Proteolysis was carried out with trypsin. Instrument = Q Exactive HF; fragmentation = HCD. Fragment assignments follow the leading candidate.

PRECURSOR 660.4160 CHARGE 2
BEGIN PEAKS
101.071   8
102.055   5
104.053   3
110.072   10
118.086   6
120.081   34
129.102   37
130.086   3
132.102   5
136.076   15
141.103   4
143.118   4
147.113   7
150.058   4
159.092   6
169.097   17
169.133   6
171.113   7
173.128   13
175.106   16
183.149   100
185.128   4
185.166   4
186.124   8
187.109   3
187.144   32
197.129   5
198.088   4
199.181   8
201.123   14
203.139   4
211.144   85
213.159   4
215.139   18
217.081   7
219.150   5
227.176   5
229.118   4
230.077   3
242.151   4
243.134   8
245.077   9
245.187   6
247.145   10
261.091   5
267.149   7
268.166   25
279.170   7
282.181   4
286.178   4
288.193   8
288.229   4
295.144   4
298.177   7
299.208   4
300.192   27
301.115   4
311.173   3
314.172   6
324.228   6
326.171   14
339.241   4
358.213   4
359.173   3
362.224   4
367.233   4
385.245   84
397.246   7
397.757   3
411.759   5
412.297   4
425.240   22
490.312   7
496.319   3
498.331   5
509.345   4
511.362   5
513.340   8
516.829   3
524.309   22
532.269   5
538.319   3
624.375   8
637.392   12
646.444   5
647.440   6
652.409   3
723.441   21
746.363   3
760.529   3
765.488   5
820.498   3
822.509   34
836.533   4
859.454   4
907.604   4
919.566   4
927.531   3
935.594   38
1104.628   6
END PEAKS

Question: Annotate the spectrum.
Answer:
118.086: y1 +V
175.106: y2 +G
288.193: y3 +I
385.245: y4 +P
498.331: y5 +I
171.113: b2 +LG
299.208: b3 +K
509.345: b5 +PL
624.375: b6 +D
723.441: b7 +V
362.224: b7^2
822.509: b8 +V
411.759: b8^2
935.594: b9 +I
516.829: b10^2 +P
367.233: y4-H2O
282.181: b3-NH3
143.118: a2
907.604: a9
268.166: int. PIG
314.172: int. DVV
324.228: int. IPI
326.171: int. PLD
339.241: int. KPL
425.240: int. PLDV
524.309: int. PLDVV
637.392: int. PLDVVI

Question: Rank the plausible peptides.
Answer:
#1 LGKPLDVVIPIGV 0.99

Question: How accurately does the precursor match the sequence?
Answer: Since the calculated m/z is 660.4185, the error works out to -3.8 ppm.

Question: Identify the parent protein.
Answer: 6,7-dimethyl-8-ribityllumazine synthase (RIB4, P50861), residues 78 to 90.